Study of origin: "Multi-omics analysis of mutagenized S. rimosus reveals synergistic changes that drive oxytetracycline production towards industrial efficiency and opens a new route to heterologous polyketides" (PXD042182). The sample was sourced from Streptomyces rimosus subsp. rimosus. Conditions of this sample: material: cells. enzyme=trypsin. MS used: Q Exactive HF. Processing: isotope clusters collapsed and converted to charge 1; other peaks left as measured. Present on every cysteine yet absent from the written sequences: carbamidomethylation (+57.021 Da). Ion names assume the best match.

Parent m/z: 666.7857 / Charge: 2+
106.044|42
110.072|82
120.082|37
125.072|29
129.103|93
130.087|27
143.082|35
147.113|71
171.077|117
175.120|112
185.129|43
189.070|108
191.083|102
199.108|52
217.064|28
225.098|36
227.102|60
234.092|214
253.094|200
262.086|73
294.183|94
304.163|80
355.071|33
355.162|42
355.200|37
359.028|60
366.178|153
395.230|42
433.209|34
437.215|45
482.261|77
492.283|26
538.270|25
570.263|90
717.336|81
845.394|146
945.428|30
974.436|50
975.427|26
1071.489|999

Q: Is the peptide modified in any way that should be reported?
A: Nope.

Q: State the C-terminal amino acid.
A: Arginine (R)

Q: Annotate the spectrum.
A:
y_1: 175.120
y_2: 304.163
y_3: 433.209
y_4: 570.263
y_5: 717.336
y_6: 845.394
y_7: 974.436
y_8: 1071.489
b_2: 262.086
a_2: 234.092
int(TP): 199.108
int(PE): 227.102
int(PEQ): 355.162
immonium H: 110.072
immonium F: 120.082

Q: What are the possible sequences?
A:
#1 CTPEQFHEER [almost certain]

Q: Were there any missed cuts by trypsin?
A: Missed cleavages: none.